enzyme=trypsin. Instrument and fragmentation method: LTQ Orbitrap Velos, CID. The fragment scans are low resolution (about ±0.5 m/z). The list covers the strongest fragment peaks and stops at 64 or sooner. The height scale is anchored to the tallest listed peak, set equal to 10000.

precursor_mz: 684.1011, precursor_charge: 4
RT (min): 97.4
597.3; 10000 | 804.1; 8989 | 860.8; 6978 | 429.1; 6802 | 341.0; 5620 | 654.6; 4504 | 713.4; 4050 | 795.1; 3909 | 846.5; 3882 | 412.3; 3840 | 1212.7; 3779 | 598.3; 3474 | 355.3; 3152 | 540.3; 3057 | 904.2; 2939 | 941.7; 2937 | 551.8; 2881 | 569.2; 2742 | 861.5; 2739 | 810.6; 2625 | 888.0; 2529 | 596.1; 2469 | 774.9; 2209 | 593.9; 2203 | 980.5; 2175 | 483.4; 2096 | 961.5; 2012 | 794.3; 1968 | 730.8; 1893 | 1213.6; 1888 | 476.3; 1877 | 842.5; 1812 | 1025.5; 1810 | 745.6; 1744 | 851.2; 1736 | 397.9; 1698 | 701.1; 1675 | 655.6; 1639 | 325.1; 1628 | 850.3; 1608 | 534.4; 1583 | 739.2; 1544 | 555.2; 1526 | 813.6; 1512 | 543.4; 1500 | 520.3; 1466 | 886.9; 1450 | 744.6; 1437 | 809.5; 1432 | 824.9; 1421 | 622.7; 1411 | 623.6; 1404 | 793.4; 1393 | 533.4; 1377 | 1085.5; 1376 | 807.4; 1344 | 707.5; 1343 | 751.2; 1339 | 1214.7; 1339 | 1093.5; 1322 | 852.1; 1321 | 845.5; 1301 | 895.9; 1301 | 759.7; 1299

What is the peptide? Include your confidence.
EEIHK[Label:13C(6)15N(2)]DLLVTGAYEISDQSGGAGGLR[Label:13C(6)15N(4)]
Posterior probability: 99%

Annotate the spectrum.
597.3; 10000 [y7] | 804.1; 8989 [b14^2] | 860.8; 6978 [b15^2] | 429.1; 6802 [unknown] | 341.0; 5620 [unknown] | 654.6; 4504 [unknown] | 713.4; 4050 [b19^3] | 795.1; 3909 [b14-H2O^2] | 846.5; 3882 [unknown] | 412.3; 3840 [y4] | 1212.7; 3779 [unknown] | 598.3; 3474 [y7 13C] | 355.3; 3152 [y3] | 540.3; 3057 [y6] | 904.2; 2939 [b16^2] | 941.7; 2937 [unknown] | 551.8; 2881 [unknown] | 569.2; 2742 [unknown] | 861.5; 2739 [unknown] | 810.6; 2625 [unknown] | 888.0; 2529 [unknown] | 596.1; 2469 [unknown] | 774.9; 2209 [unknown] | 593.9; 2203 [b10^2] | 980.5; 2175 [unknown] | 483.4; 2096 [y5] | 961.5; 2012 [b17^2] | 794.3; 1968 [unknown] | 730.8; 1893 [unknown] | 1213.6; 1888 [unknown] | 476.3; 1877 [unknown] | 842.5; 1812 [unknown] | 1025.5; 1810 [b18^2] | 745.6; 1744 [unknown] | 851.2; 1736 [unknown] | 397.9; 1698 [unknown] | 701.1; 1675 [unknown] | 655.6; 1639 [unknown] | 325.1; 1628 [unknown] | 850.3; 1608 [unknown] | 534.4; 1583 [unknown] | 739.2; 1544 [unknown] | 555.2; 1526 [unknown] | 813.6; 1512 [unknown] | 543.4; 1500 [b9^2] | 520.3; 1466 [unknown] | 886.9; 1450 [unknown] | 744.6; 1437 [unknown] | 809.5; 1432 [unknown] | 824.9; 1421 [y17^2] | 622.7; 1411 [b11^2] | 623.6; 1404 [unknown] | 793.4; 1393 [unknown] | 533.4; 1377 [unknown] | 1085.5; 1376 [b9] | 807.4; 1344 [unknown] | 707.5; 1343 [unknown] | 751.2; 1339 [unknown] | 1214.7; 1339 [unknown] | 1093.5; 1322 [unknown] | 852.1; 1321 [unknown] | 845.5; 1301 [unknown] | 895.9; 1301 [unknown] | 759.7; 1299 [unknown]

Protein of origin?
Transmembrane emp24 domain-containing protein 10 (TMED10, P49755), residues 46 to 71.

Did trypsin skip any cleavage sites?
Missed sites: 0.

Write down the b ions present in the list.
b9, b10, b11, b14, b15, b16, b17, b18 and b19.

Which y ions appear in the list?
y3, y4, y5, y6, y7 and y17.